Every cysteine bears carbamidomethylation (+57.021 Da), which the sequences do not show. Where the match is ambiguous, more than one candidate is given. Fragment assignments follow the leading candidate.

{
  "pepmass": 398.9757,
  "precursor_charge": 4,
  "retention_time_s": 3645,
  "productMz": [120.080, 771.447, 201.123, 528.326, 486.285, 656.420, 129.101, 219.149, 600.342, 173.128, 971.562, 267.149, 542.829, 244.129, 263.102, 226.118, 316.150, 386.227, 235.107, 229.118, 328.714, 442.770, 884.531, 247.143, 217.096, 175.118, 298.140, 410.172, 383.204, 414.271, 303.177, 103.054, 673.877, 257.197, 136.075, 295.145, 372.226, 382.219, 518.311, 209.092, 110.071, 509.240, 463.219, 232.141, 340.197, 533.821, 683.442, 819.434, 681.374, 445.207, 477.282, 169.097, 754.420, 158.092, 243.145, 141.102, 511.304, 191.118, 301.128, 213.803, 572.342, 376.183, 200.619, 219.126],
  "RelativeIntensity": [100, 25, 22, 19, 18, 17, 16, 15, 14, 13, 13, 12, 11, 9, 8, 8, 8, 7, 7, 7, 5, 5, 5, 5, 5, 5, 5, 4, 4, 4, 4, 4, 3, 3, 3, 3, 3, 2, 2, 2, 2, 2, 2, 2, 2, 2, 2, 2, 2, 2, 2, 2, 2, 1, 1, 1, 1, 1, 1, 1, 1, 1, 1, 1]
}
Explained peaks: [(175.12, "y1"), (232.14, "y2"), (303.18, "y3"), (200.62, "y4 2+"), (528.33, "y5"), (656.42, "y6"), (328.71, "y6 2+"), (771.45, "y7"), (386.23, "y7 2+"), (884.53, "y8"), (442.77, "y8 2+"), (971.56, "y9"), (486.29, "y9 2+"), (542.83, "y10 2+"), (600.34, "y11 2+"), (673.88, "y12 2+"), (247.14, "b2"), (509.24, "b4"), (681.37, "b12 2+"), (158.09, "y1-NH3"), (382.22, "y4-H2O"), (383.20, "y4-NH3"), (511.30, "y5-NH3"), (754.42, "y7-NH3"), (477.28, "y9-H2O 2+"), (533.82, "y10-H2O 2+"), (219.15, "a2"), (141.10, "PA-CO internal"), (169.10, "PA internal"), (173.13, "IS-CO internal"), (201.12, "IS internal"), (226.12, "PAG internal"), (229.12, "DI internal"), (235.11, "FD-CO internal"), (244.13, "DK internal"), (257.20, "KK internal"), (263.10, "FD internal"), (267.15, "FF-CO internal"), (295.15, "FF internal"), (298.14, "DIS-H2O internal"), (316.15, "DIS internal"), (372.23, "DKK internal"), (410.17, "FFD internal"), (463.22, "FDIS internal"), (120.08, "F immonium")]
Matches:
- VFFDISIDKKPAGR, 99%
Mods: none | Error: +0.9 ppm | Measured neutral mass: 1591.874 Da | Order taken from the database: V1-F2

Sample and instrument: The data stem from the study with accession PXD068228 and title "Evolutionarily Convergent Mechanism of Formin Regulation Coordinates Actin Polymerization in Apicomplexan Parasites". The sample derives from Toxoplasma gondii ME49. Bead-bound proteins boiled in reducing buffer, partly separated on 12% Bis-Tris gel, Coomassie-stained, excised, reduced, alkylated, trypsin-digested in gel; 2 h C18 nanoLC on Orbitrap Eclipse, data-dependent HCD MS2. Protein digestion was performed with trypsin. Spectra from Orbitrap Eclipse.